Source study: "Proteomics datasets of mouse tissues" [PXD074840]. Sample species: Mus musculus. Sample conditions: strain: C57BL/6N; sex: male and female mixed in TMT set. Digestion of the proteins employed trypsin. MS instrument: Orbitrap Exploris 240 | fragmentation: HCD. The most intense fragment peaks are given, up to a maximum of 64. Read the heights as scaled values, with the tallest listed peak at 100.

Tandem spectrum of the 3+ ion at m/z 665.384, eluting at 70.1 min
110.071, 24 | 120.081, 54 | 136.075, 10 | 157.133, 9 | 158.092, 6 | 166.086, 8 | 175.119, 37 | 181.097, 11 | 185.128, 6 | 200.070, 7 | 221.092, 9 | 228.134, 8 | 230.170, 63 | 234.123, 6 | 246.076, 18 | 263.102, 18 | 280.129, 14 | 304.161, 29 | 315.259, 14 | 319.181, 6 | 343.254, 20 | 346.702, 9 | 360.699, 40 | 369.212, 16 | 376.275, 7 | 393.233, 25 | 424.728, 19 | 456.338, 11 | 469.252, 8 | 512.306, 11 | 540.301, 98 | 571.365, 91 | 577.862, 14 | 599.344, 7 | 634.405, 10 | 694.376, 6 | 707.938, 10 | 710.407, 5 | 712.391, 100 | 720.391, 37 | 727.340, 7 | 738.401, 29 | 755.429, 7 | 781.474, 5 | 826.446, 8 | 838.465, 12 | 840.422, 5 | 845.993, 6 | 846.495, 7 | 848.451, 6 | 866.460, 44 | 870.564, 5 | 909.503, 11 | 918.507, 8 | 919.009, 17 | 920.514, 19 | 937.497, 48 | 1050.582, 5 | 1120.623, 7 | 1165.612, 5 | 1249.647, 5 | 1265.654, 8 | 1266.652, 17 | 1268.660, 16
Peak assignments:
175.119  y1
304.161  y2
727.340  y5
840.422  y6
599.344  y7(2+)
712.391  y9(2+)
826.446  y11(2+)
343.254  b1
456.338  b2
571.365  b3
577.862  b6(2+)
634.405  b7(2+)
707.938  b8(2+)
781.474  b9(2+)
845.993  b10(2+)
158.092  y1-NH3
315.259  a1
120.081  immonium F
230.170  whole tag
846.495  b10(2+) isotope
Leading candidate: (tmt)-ILDPEK(tmt)LFFEER
P(correct): 99%
Formula: C88[13C]8H150N18[15N]2O25; Calculated mass: 1993.1290 Da; Intensity explained: 42%; Bond coverage: 10 of 11; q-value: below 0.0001; Protein's organism: Mus musculus; Neutral mass: 1993.130 Da; Order not shown by the fragments: P4-E5